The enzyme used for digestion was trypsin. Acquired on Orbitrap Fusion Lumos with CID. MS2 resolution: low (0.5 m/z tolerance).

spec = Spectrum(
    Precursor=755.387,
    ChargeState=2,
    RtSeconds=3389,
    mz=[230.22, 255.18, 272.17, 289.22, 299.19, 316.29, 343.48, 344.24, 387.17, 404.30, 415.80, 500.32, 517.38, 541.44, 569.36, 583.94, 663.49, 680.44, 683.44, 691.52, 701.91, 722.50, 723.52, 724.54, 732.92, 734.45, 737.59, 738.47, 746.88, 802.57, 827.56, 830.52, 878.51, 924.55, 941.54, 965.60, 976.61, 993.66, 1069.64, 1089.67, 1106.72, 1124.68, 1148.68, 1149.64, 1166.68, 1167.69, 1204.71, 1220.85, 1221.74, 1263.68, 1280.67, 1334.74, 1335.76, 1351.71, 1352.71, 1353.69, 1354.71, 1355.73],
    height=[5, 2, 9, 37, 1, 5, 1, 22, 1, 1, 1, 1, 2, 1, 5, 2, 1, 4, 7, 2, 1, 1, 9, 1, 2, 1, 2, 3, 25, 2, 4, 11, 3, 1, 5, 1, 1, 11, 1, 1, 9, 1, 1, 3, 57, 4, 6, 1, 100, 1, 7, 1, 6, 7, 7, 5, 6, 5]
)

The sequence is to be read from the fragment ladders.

Precursor m/z 755.387 at 2+ works out to 1508.759 Da neutral mass.

For the y series, read from the C-terminus and start from water plus a proton (19.018):
y2 289.22: +270.20 = maybe N + R; order not shown
y3 404.30: +115.08 = D
y4 517.38: +113.08 = L/I
y5 680.44: +163.06 = Y
y6 827.56: +147.12 = F
y7 941.54: +113.98 = N
y9 1166.68: +225.14 = maybe P + Q; order not shown
What is left from the last y ion to MH+: 343.09 = N with the terminal +229.16

b series | from N-terminus | start H+ (1.007):
b1 344.24: +343.23 = N with the terminal +229.16
b3 569.36: +225.12 = maybe P + Q; order not shown
b4 683.44: +114.08 = N
b5 830.52: +147.08 = F
b6 993.66: +163.14 = Y
b7 1106.72: +113.06 = L/I
b8 1221.74: +115.02 = D
b9 1335.76: +114.02 = N
Taking water and the last b ion from MH+ leaves 156.00 = R

So far the sequence reads [TMT6plex]-N<gap 225.12>NFYLDNR, with masses in place of the unread parts. L = Leu or Ile.

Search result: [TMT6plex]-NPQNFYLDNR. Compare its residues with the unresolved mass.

PQ weighs 225.111, for the gap of 225.12.
Its calculated mass is 1508.757 Da, and the precursor gives 1508.759.

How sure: confident
Fragment matches:
272.17: y2-NH3
289.22: y2
316.29: a1
344.24: b1
404.30: y3
517.38: y4
569.36: b3
680.44: y5
683.44: b4
802.57: a5
827.56: y6
830.52: b5
941.54: y7
993.66: b6
1106.72: b7
1149.64: y9-NH3
1166.68: y9
1167.69: y9 13C
1204.71: b8-NH3
1221.74: b8
1335.76: b9